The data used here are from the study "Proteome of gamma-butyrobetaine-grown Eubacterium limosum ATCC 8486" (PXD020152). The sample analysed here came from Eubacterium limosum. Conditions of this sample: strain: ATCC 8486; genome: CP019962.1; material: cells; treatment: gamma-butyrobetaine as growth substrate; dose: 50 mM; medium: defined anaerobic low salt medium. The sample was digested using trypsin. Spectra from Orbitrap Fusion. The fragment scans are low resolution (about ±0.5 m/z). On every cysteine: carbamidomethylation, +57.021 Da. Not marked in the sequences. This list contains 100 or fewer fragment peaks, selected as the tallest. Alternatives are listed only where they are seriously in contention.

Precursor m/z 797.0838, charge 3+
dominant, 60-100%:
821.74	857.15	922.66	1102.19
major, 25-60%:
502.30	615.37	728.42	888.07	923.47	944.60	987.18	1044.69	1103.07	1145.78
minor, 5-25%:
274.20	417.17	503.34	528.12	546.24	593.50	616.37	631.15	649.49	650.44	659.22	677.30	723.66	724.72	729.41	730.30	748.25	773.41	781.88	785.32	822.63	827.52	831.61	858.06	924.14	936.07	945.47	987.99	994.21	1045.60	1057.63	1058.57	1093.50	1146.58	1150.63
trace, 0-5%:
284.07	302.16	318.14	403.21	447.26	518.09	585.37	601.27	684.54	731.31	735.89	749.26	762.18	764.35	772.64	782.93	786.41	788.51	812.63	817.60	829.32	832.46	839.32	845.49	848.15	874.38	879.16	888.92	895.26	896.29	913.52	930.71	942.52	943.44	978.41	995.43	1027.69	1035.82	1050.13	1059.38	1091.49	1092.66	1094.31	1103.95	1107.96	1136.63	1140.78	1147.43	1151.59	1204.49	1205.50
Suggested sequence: VSDDEMAPVFLKDDVLIVEVR - 99%
PTMs: none; Molecular formula: C106H173N25O35S; Cleavages seen: 18 of 20; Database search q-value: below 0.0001; Neutral mass: 2388.230 Da; Residues whose order the peaks leave open: P8-V9, V20-R21
Annotation:
y19^2: 1102.19
y15^2: 857.15
y14^2: 821.74
y16^2: 922.66
y20^2: 1145.78
y18^2: 1044.69
y6: 728.42
y17^2: 987.18
y5: 615.37
y4: 502.30
b16^2: 888.07
b17^2: 944.60
b15^2: 831.61
y12^2: 723.66
b7: 748.25
y10^2: 593.50
y6 13C: 729.41
b14^2: 781.88
b19^2: 1058.57
y9: 1057.63
y5 13C: 616.37
b6: 677.30
b6-H2O: 659.22
y4 13C: 503.34
b4: 417.17
y7: 827.52
y3: 403.21
b11: 1204.49
b10: 1091.49
b7 13C: 749.26
b11 13C: 1205.50
b10 13C: 1092.66
y8: 942.52
b3-H2O: 284.07
b3: 302.16